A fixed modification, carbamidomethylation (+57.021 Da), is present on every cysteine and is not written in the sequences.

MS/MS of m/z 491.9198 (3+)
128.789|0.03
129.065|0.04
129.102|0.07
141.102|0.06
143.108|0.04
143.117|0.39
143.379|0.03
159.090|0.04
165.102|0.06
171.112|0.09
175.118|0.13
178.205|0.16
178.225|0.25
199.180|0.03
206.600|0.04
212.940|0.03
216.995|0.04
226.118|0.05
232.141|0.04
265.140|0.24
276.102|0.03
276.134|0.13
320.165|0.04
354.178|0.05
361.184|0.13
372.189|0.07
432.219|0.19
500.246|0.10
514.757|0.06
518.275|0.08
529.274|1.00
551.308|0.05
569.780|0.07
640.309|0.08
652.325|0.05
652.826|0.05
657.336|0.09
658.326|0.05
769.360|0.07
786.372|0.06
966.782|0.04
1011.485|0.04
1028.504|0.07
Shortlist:
1) GLFQK(+114.04)EQPAGER - 99%
Modifications: a diglycine remnant of ubiquitin on K5
Error: +0.3 ppm
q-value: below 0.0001
From protein: Transmembrane 7 superfamily member 3 (TM7SF3, Q9NS93)
Residues: 554-565
Stretches of unproven order: G1-L2, F3-Q4, G10-E11
What each peak is: internal AG (129.07); a(2) (143.12); b(2) (171.11); y(1) (175.12); internal QP (226.12); y(5)^2 (265.14); internal FQ (276.13); y(6)-18^2 (320.17); internal QPAG (354.18); y(3) (361.18); internal K(+114.04)E (372.19); y(4) (432.22); internal QK(+114.04)E (500.25); y(8)^2 (514.76); y(5) (529.27); y(9)-18^2 (569.78); y(6)-17 (640.31); y(10)^2 (652.33); y(10)^2 isotope (652.83); y(6) (657.34); y(7) (786.37); y(8)-17 (1011.49); y(8) (1028.50)

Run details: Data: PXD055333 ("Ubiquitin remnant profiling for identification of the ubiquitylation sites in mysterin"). This one is from Homo sapiens. The sample: strain: HEK293T; material: cells; genotype: mysterin RING finger mutant (H4014N) overexpression; extract: K-ε-GG ubiquitin remnant peptide enrichment. The digesting enzyme was trypsin. Peptides were fragmented with HCD and the spectra were recorded on Orbitrap Fusion Lumos.